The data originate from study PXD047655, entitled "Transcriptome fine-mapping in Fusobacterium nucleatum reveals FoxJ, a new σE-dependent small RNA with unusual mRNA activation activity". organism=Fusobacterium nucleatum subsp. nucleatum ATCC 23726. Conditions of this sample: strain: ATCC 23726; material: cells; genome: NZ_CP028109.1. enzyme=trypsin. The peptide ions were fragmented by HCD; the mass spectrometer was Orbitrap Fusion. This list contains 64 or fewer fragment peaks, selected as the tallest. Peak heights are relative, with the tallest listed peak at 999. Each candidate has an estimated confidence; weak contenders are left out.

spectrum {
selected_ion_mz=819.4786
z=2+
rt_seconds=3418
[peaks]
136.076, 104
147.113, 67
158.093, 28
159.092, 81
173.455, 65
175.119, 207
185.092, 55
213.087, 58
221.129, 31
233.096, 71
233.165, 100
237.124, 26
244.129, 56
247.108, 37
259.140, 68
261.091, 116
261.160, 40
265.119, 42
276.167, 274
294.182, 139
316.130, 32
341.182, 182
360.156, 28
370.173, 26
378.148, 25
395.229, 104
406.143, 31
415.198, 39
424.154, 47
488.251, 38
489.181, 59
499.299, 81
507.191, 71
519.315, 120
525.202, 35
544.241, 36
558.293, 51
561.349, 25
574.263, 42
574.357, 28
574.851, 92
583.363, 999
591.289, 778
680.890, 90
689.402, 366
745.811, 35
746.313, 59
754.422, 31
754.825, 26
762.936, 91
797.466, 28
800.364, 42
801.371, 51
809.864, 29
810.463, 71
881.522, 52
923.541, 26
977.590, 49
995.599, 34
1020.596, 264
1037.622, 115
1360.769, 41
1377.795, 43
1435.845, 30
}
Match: IFPDKPITARPAGVR [high]
Elemental formula: C75H124N22O19
Share of listed intensity explained: 51%
Precursor neutral mass: 1636.943 Da
Residues whose order the peaks leave open: P3-D4, P6-R10, P11-V14
Peak assignments: y1 175.119, y5 499.299, y10 1037.622, y10^2 519.315, y11^2 583.363, y13 1377.795, y13^2 689.402, y14^2 762.936, b2 261.160, y1-17 158.093, y9-17 923.541, y10-17 1020.596, y11-18^2 574.357, y11-17^2 574.851, y13-17 1360.769, y13-17^2 680.890, y14-17^2 754.422, a2 233.165, internal-PD-28 185.092, internal-PD 213.087, internal-DK 244.129, internal-PDK 341.182, internal-FPD 360.156, internal-FPDK 488.251